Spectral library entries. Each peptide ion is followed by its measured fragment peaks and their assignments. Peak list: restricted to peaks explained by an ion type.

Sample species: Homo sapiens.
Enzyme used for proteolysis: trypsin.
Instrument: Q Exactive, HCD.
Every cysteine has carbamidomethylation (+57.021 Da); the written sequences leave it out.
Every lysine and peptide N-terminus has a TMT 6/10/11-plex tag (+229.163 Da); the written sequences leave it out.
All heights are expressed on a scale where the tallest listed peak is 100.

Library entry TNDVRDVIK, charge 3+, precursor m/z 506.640
{230.17, 27.6} "intact tag"
{256.18, 2.3} "VR internal"
{303.22, 2.4} "a1"
{331.22, 5.1} "b1"
{371.20, 5.5} "DVR internal"
{376.28, 30.9} "y1"
{421.77, 2.9} "y5-NH3++"
{430.28, 3.1} "y5++"
{445.26, 8.9} "b2"
{465.75, 6.1} "b6++"
{479.82, 100.0} "y6++"
{489.36, 17.0} "y2"
{560.29, 80.7} "b3"
{588.43, 11.1} "y3"
{659.35, 3.3} "b4"
{703.46, 13.5} "y4"
{842.53, 3.5} "y5-NH3"
{913.46, 7.0} "b6-NH3"
Match confidence: 0.99

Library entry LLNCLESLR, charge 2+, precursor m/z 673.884
{133.04, 8.9} "C(cam) immonium"
{158.09, 14.8} "y1-NH3"
{173.13, 10.9} "SL-CO internal"
{175.12, 57.4} "y1"
{201.12, 6.2} "SL internal"
{228.13, 4.8} "LN internal"
{230.17, 100.0} "intact tag"
{246.13, 4.3} "CL-CO internal"
{271.18, 7.5} "y2-NH3"
{274.12, 3.4} "CL internal"
{275.08, 9.1} "NC internal"
{288.20, 9.9} "y2"
{315.26, 29.2} "a1"
{343.25, 44.6} "b1"
{358.21, 5.6} "y3-NH3"
{375.23, 32.7} "y3"
{388.17, 10.9} "LNC internal"
{403.16, 4.0} "CLE internal"
{428.34, 4.8} "a2"
{456.34, 21.0} "b2"
{504.28, 5.5} "y4"
{570.38, 32.4} "b3"
{617.36, 7.1} "y5"
{664.88, 3.4} "prec-H2O++"
{665.38, 6.7} "prec-NH3++"
{702.42, 16.6} "a4"
{730.41, 41.0} "b4"
{777.39, 8.2} "y6"
{815.50, 7.0} "a5"
{843.50, 17.7} "b5"
{874.41, 5.6} "y7-NH3"
{891.43, 19.0} "y7"
{944.55, 4.8} "a6"
{972.54, 21.2} "b6"
{1004.52, 32.7} "y8"
{1031.57, 3.8} "a7"
{1041.56, 8.4} "b7-H2O"
{1059.57, 15.0} "b7"
Match confidence: 0.99

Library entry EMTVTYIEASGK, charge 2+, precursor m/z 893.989
{136.08, 4.2} "Y immonium"
{230.17, 100.0} "intact tag"
{331.22, 26.1} "a1"
{359.21, 63.8} "b1"
{376.27, 17.8} "y1"
{433.30, 36.7} "y2"
{462.26, 6.0} "a2"
{490.25, 33.2} "b2"
{520.33, 27.0} "y3"
{563.31, 7.4} "a3"
{573.29, 15.9} "b3-H2O"
{591.30, 75.2} "b3"
{591.36, 32.9} "y4"
{662.37, 17.4} "a4"
{690.37, 35.8} "b4"
{720.41, 40.6} "y5"
{773.41, 14.4} "b5-H2O"
{791.42, 40.1} "b5"
{833.49, 23.9} "y6"
{926.49, 6.1} "a6"
{936.47, 15.4} "b6-H2O"
{954.48, 25.1} "b6"
{996.55, 22.0} "y7"
{1067.56, 19.9} "b7"
{1079.60, 4.3} "y8-H2O"
{1097.60, 35.4} "y8"
{1196.60, 17.8} "b8"
{1297.71, 12.7} "y10"
{1428.76, 11.4} "y11"
Match confidence: 0.99

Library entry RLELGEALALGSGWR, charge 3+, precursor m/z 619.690
{157.13, 14.9} "AL-CO internal"
{158.09, 12.0} "y1-NH3"
{159.09, 35.4} "W immonium"
{175.12, 31.0} "y1"
{185.13, 12.1} "AL internal"
{187.07, 6.6} "GE internal"
{193.64, 7.0} "b1++"
{216.11, 5.8} "GW-CO internal"
{230.17, 9.4} "intact tag"
{244.11, 10.1} "GW internal"
{314.70, 23.3} "b3++"
{344.17, 12.1} "y2-NH3"
{399.76, 12.5} "b5++"
{401.19, 7.5} "y3-NH3"
{418.22, 5.7} "y3"
{464.28, 100.0} "b6++"
{482.33, 6.1} "b2-NH3"
{488.23, 4.8} "y4-NH3"
{499.80, 71.4} "b7++"
{505.25, 13.7} "y4"
{545.25, 13.9} "y5-NH3"
{556.34, 47.7} "b8++"
{562.27, 83.5} "y5"
{591.86, 34.4} "b9++"
{611.37, 24.6} "b3-NH3"
{628.40, 6.4} "b3"
{648.40, 6.8} "b10++"
{675.36, 57.8} "y6"
{676.91, 4.4} "b11++"
{724.46, 10.6} "b4-NH3"
{729.37, 4.6} "y7-NH3"
{746.39, 75.7} "y7"
{781.48, 15.6} "b5-NH3"
{798.50, 7.3} "b5"
{859.48, 22.6} "y8"
{899.55, 12.1} "a6"
{910.52, 16.0} "b6-NH3"
{927.55, 40.7} "b6"
{930.51, 11.1} "y9"
{970.59, 16.0} "a7"
{981.56, 13.4} "b7-NH3"
{998.58, 30.6} "b7"
{1083.67, 12.2} "a8"
{1111.67, 9.7} "b8"
{1116.58, 8.4} "y11"
{1154.71, 9.9} "a9"
{1182.71, 10.5} "b9"
Match confidence: 0.99